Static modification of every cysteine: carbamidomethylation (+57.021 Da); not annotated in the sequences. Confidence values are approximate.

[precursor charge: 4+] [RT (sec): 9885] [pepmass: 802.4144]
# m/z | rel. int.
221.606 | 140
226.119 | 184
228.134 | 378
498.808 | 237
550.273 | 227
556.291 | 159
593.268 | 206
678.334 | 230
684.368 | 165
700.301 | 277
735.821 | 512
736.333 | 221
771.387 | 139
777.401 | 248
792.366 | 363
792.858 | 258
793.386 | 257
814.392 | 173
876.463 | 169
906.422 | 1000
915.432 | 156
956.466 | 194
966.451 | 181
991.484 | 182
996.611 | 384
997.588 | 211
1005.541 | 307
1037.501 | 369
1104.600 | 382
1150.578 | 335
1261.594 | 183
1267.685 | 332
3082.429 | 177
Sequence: AREWFDQDHVDAILDVAASAPALAVLDVAK, uncertain, 60%
Fragment annotation:
996.611: y10
498.808: y10^2
593.268: b9^2
700.301: b11^2
735.821: b12^2
792.366: b13^2
906.422: b15^2
991.484: b17^2

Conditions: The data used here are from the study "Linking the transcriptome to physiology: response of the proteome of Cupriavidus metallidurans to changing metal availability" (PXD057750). This one is from Cupriavidus metallidurans CH34. Recorded for this sample: medium: Tris-buffered mineral salt medium with sodium gluconate. The sample was digested using trypsin. The fragmentation method was HCD, and the measurements were made on Orbitrap Exploris 480.